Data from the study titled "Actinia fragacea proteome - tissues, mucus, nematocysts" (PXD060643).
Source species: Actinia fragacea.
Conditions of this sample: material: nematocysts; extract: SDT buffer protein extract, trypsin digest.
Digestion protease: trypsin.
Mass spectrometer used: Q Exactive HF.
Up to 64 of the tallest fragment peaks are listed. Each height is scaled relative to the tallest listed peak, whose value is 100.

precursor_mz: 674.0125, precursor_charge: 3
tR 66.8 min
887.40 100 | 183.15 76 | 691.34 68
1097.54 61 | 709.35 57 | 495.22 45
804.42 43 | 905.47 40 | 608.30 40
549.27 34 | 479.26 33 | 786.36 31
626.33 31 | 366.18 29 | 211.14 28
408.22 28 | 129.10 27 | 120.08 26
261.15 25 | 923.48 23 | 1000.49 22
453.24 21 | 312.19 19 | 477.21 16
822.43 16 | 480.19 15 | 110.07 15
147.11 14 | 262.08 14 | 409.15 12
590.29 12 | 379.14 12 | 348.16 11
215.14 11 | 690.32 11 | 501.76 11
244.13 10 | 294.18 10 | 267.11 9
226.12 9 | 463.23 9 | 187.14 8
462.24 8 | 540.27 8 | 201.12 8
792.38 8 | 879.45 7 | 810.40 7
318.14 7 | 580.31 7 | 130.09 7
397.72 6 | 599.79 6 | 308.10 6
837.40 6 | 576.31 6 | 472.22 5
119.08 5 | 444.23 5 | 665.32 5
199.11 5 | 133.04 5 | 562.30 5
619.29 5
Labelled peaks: {"y1": 147.11, "y2": 261.15, "y3": 408.22, "y4": 479.26, "y5": 626.33, "y6": 786.36, "y7": 887.40, "y8": 1000.49, "y9": 1097.54, "y9(2+)": 549.27, "y10(2+)": 599.79, "b3": 366.18, "b4": 495.22, "b5": 608.30, "b6": 709.35, "b7": 822.43, "b8": 923.48, "b8(2+)": 462.24, "y1-H2O": 129.10, "y1-NH3": 130.09, "y2-NH3": 244.13, "y9-H2O(2+)": 540.27, "b3-H2O": 348.16, "b4-H2O": 477.21, "b5-H2O": 590.29, "b6-H2O": 691.34, "b7-H2O": 804.42, "b8-H2O": 905.47, "b8-H2O(2+)": 453.24, "b9-H2O(2+)": 501.76, "a2": 201.12, "a5": 580.31, "internal-PI-CO": 183.15, "internal-LT-CO": 187.14, "internal-TP": 199.11, "internal-PI": 211.14, "internal-LT": 215.14, "internal-TC[Carbamidomethyl]": 262.08, "internal-HE": 267.11, "internal-ITP-H2O": 294.18, "internal-C[Carbamidomethyl]F": 308.10, "internal-ITP": 312.19, "internal-C[Carbamidomethyl]FA": 379.14, "internal-TC[Carbamidomethyl]F": 409.15, "internal-PITC[Carbamidomethyl]": 472.22, "internal-TC[Carbamidomethyl]FA": 480.19, "internal-PITC[Carbamidomethyl]F": 619.29, "internal-PITC[Carbamidomethyl]FA": 690.32, "immonium H": 110.07, "immonium F": 120.08, "immonium C(cam)": 133.04}
Ranking:
#1 EVHELTITPITC[Carbamidomethyl]FAFNK (0.99)
Mods: carbamidomethylation on C12 | Precursor error: +1.0 ppm | Residues the ladder does not order: E1-H3